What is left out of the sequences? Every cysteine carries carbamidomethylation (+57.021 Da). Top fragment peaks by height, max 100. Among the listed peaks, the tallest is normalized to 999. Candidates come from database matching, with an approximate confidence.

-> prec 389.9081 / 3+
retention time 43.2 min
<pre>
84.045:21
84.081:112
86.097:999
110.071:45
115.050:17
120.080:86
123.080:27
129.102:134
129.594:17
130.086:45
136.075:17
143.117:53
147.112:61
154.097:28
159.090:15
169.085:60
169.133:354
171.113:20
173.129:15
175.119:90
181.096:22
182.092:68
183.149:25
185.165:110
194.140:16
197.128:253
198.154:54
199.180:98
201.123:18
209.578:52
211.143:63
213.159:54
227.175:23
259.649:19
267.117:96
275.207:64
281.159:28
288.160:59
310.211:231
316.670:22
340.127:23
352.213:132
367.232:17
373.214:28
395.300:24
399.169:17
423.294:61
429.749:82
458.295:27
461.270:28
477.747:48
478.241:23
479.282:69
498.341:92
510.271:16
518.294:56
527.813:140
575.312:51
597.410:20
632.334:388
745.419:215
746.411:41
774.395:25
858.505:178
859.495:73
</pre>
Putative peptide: IPVLIGGGGEKK 99%
PTMs: none
Theoretical neutral mass: 1166.7023 Da
Precursor error: +0.1 ppm
Matched intensity: 79%
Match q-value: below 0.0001
Source protein: Luciferase-like domain-containing protein (RAM_11815, A0A9R0NUG8)
Location: 155-166
Organism: Amycolatopsis mediterranei
Fragment assignments: 147.112 (y1) | 275.207 (y2) | 461.270 (y4) | 518.294 (y5) | 259.649 (y5(2+)) | 575.312 (y6) | 288.160 (y6(2+)) | 632.334 (y7) | 316.670 (y7(2+)) | 745.419 (y8) | 373.214 (y8(2+)) | 858.505 (y9) | 429.749 (y9(2+)) | 479.282 (y10(2+)) | 527.813 (y11(2+)) | 352.213 (y11(3+)) | 211.143 (b2) | 310.211 (b3) | 423.294 (b4) | 129.102 (y1-H2O) | 130.086 (y1-NH3) | 129.594 (y2-NH3(2+)) | 183.149 (a2) | 395.300 (a4) | 115.050 (internal GG) | 143.117 (internal IG-CO) | 169.133 (internal PV-CO) | 171.113 (internal IG) | 185.165 (internal VL-CO) | 197.128 (internal PV) | 199.180 (internal LI-CO) | 213.159 (internal VL) | 227.175 (internal LI) | 84.045 (immonium E-H2O) | 84.081 (immonium K-NH3) | 86.097 (immonium L/I)

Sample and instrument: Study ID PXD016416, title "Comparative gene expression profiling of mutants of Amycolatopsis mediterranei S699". Taxon: Amycolatopsis mediterranei S699. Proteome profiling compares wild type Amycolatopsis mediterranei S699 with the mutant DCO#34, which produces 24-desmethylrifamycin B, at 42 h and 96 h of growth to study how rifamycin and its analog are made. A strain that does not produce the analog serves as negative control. Experimental condition: material: cells. enzyme=trypsin. The instrument used was Q Exactive.